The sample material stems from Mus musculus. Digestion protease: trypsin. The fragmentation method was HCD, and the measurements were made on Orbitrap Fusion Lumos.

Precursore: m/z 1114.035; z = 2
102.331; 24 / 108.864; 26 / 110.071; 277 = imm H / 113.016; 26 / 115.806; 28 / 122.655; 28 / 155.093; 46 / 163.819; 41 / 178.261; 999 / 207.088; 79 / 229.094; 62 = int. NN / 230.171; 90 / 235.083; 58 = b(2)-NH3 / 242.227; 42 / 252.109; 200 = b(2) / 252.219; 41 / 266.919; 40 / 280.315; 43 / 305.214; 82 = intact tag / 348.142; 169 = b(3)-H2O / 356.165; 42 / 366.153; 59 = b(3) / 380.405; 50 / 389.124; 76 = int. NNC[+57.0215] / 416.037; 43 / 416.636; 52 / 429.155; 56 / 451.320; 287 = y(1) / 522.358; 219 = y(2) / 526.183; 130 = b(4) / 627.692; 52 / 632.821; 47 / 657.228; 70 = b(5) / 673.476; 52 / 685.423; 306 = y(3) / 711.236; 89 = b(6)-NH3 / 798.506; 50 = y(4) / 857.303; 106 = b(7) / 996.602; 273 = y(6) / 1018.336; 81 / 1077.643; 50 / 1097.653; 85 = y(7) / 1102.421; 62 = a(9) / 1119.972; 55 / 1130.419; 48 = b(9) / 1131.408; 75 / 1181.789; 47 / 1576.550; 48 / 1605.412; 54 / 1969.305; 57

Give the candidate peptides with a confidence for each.
HNNC[+57.0215]MAEC[+57.0215]LTPTIYAK[+304.2071], confident, 99%

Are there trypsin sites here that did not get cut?
Zero.

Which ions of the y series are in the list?
y1, y2, y3, y4, y6 and y7.

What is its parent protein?
Creatine kinase S-type, mitochondrial (Ckmt2, Q6P8J7), residues 60 to 75.